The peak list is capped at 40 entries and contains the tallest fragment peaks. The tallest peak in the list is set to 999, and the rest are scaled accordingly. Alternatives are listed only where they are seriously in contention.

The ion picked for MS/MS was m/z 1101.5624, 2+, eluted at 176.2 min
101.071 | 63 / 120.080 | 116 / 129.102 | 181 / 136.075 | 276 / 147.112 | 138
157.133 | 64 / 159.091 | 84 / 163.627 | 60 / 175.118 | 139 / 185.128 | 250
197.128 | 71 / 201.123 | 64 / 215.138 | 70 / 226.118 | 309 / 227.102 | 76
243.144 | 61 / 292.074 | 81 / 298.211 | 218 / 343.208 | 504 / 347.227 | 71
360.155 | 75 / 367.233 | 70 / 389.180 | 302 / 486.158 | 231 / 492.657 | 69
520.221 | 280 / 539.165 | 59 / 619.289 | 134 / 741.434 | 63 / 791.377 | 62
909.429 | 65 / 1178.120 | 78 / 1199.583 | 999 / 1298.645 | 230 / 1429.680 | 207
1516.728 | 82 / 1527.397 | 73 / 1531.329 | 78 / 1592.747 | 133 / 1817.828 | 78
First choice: ALLSPQYMVPDMDLWVPAR
Conf.: very likely
Modified residues: none | Formula: C101H156N24O27S2 | Theoretical neutral mass: 2201.1013 Da | Protein: snRNA-activating protein complex subunit 4 (SNAPC4, Q5SXM2) | Taxon: Homo sapiens | Measured neutral mass: 2201.110 Da
Peaks accounted for: 1199.583 [y10]; 343.208 [y3]; 226.118 [int(PQ)]; 389.180 [int(PQY)]; 520.221 [int(PQYM)]; 136.075 [immonium Y]; 185.128 [b2]; 1298.645 [y11]; 298.211 [b3]; 1429.680 [y12]; 175.118 [y1]; 619.289 [int(PQYMV)]; 1592.747 [y13]; 159.091 [immonium W]; 1817.828 [y15]; 360.155 [int(MDL)]; 197.128 [int(VP)]; 367.233 [b4-H2O]; 909.429 [y15++]; 201.123 [int(LS)]; 157.133 [a2]; 741.434 [y6]; 101.071 [immonium Q]

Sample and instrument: This one is from Homo sapiens. Conditions of this sample: method: strong cation exchange fractionation; extract: strong cation exchange peptide fraction; fraction: SCX fraction X. The protein sample was treated with trypsin for digestion. The experiment used HCD for fragmentation.